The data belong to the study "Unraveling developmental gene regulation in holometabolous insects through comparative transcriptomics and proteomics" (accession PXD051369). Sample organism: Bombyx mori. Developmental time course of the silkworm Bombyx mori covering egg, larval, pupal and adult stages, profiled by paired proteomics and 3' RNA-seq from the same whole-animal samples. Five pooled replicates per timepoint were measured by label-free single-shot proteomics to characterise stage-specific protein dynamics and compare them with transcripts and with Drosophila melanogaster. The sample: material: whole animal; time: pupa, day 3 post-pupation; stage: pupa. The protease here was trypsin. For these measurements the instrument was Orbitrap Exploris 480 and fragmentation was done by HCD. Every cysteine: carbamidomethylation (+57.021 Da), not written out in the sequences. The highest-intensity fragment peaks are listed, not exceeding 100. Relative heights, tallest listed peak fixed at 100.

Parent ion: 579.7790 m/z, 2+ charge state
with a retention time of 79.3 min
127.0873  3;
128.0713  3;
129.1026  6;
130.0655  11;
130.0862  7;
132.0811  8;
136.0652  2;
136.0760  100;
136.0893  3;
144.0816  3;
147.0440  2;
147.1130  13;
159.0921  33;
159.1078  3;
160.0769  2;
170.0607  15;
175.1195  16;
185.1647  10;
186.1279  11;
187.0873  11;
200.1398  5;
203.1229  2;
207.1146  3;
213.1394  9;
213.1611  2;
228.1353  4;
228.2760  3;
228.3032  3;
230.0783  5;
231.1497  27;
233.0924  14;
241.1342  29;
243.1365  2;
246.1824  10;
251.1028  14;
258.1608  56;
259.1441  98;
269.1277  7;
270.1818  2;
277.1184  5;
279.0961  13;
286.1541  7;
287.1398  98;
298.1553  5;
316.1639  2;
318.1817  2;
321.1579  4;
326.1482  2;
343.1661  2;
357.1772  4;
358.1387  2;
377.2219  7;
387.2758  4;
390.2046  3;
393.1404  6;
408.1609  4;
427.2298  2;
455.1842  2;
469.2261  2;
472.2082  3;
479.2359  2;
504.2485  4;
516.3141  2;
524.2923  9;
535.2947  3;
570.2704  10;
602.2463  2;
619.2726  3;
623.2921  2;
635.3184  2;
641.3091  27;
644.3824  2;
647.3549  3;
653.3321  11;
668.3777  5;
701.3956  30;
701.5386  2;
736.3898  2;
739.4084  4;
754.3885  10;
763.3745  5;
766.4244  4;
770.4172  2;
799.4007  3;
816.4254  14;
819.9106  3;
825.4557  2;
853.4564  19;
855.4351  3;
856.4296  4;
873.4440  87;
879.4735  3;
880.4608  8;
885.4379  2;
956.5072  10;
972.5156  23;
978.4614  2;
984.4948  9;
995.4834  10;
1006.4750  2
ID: YDNIEFMVK
Estimated probability: 99%
PTMs: none
Error: +0.6 ppm
Matched intensity: 20%
Cleavages seen: 8 of 8
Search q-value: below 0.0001
From protein: Chitinase-related protein 1 (BmChiR1, Q9BLI6)
Explained peaks:
* 129.10 = y1-H2O
* 130.09 = y1-NH3
* 136.08 = Y immonium
* 147.11 = y1
* 246.18 = y2
* 251.10 = a2
* 279.10 = b2
* 377.22 = y3
* 393.14 = b3
* 524.29 = y4
* 635.32 = y5-H2O
* 653.33 = y5
* 766.42 = y6
* 880.46 = y7
* 978.46 = y8-NH3
* 995.48 = y8
Looks chimeric with: VLSRPDANMLATMYR [z=3] - y1 175.12, b2 213.16, y3 469.23, y4 570.27, y5 641.31, b6 668.38, b7 739.41, y6 754.39, b8 853.46, y7 885.44, b9 984.49